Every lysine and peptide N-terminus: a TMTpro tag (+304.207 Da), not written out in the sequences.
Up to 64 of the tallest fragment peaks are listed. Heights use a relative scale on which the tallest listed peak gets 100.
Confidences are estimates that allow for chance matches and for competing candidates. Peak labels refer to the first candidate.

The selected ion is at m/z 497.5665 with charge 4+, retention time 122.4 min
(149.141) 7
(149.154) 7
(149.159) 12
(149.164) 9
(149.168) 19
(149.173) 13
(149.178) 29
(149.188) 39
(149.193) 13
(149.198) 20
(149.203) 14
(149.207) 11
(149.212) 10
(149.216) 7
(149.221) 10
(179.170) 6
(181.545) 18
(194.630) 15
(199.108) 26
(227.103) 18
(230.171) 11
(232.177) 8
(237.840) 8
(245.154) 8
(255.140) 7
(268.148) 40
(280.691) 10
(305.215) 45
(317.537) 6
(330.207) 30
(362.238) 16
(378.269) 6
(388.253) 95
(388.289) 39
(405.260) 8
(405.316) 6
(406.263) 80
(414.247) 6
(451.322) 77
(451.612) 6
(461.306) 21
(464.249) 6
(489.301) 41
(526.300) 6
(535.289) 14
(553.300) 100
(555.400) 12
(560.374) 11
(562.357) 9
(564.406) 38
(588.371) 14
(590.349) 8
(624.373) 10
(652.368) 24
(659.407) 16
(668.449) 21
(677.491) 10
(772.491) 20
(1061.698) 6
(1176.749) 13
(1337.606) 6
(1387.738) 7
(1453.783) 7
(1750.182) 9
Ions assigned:
451.322	y1
564.406	y2
677.491	y3
555.400	y4^2
668.449	y6^2
406.263	b1
553.300	b2
652.368	b3
489.301	b2-CH4SO
535.289	b2-H2O
588.371	b3-CH4SO
378.269	a1
624.373	a3
659.407	PEK internal
772.491	PEKL internal
305.215	whole tag
Proposed peptides:
1) TM[Oxidation]VPEKLLK | almost certain
Modifications: oxidation on M2
Bond coverage: 7 of 8
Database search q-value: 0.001
Protein: Clathrin coat assembly protein AP180 (Snap91, Q61548)
Position in protein: 158-166
Order not fixed by the main ion series: P4-E5

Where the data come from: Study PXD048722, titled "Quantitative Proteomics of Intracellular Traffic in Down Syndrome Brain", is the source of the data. Biological source: Mus musculus. Recorded for this sample: strain: Ts65Dn x B6C3F1 offspring; material: cerebral cortex synaptic fraction; extract: Triton-insoluble synaptic fraction. The proteins underwent trypsin digestion. Instrument | Orbitrap Fusion.